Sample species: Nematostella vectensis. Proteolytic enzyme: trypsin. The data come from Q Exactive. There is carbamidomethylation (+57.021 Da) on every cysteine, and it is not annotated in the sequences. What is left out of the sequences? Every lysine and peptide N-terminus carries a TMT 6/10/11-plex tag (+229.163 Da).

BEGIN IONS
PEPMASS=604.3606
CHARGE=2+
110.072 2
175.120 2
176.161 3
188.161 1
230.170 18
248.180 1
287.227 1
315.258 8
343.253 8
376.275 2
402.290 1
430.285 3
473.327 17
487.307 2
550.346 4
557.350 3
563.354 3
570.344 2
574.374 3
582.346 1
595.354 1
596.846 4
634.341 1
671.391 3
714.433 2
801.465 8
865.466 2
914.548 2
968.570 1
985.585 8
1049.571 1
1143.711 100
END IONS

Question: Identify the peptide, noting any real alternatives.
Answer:
  ISGM[+15.9949]TPK: firm

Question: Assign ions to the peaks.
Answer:
ion	m/z
tag ion	230.170
y2	473.327
y6-CH4SO	801.465
a1	315.258
b1	343.253
b2	430.285
b5-CH4SO	671.391
y3-NH3	557.350
y3	574.374
y1	376.275
y5-CH4SO	714.433
b4-CH4SO	570.344
b3	487.307
y6	865.466
a2	402.290
parent-H2O^2+	595.354
b4	634.341

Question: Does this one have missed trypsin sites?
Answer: No missed cleavages.

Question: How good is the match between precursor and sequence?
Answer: The m/z calculates to 604.3597, so the error is +1.5 ppm.